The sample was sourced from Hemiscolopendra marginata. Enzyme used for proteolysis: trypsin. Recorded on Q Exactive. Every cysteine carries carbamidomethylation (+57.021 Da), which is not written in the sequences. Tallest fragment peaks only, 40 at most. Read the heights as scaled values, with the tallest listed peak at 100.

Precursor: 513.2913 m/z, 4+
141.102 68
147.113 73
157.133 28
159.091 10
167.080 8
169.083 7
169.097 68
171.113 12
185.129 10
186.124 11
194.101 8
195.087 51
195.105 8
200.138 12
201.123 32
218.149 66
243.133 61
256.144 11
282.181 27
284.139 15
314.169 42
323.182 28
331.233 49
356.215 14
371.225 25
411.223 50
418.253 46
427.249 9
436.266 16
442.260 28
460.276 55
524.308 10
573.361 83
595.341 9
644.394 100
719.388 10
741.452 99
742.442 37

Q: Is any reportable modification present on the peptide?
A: No.

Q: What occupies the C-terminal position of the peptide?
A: Lysine (K).

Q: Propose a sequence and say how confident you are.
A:
1. HGKLPWKDLFSPAIELAK 0.99

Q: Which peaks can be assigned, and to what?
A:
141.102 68 int PA-CO
147.113 73 y1
157.133 28 int AI-CO
159.091 10 immonium W
167.080 8 unassigned
169.083 7 unassigned
169.097 68 int PA
171.113 12 unassigned
185.129 10 int AI
186.124 11 int GK
194.101 8 unassigned
195.087 51 b2
195.105 8 unassigned
200.138 12 y2-H2O
201.123 32 y2-NH3
218.149 66 y2
243.133 61 int IE
256.144 11 int PW-CO
282.181 27 int PAI
284.139 15 int PW
314.169 42 int AIE
323.182 28 b3
331.233 49 y3
356.215 14 int IEL
371.225 25 y7++
411.223 50 int PAIE
418.253 46 b4-H2O
427.249 9 unassigned
436.266 16 b4
442.260 28 y4-H2O
460.276 55 y4
524.308 10 int PAIEL
573.361 83 y5
595.341 9 int PAIELA
644.394 100 y6
719.388 10 b6
741.452 99 y7
742.442 37 unassigned

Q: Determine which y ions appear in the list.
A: y1, y2, y3, y4, y5, y6 and y7.

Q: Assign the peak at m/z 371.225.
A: You are looking at y7++ at m/z 371.225, which corresponds to the last 7 residues (PAIELAK), charge 2+.

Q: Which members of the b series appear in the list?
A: b2, b3, b4 and b6.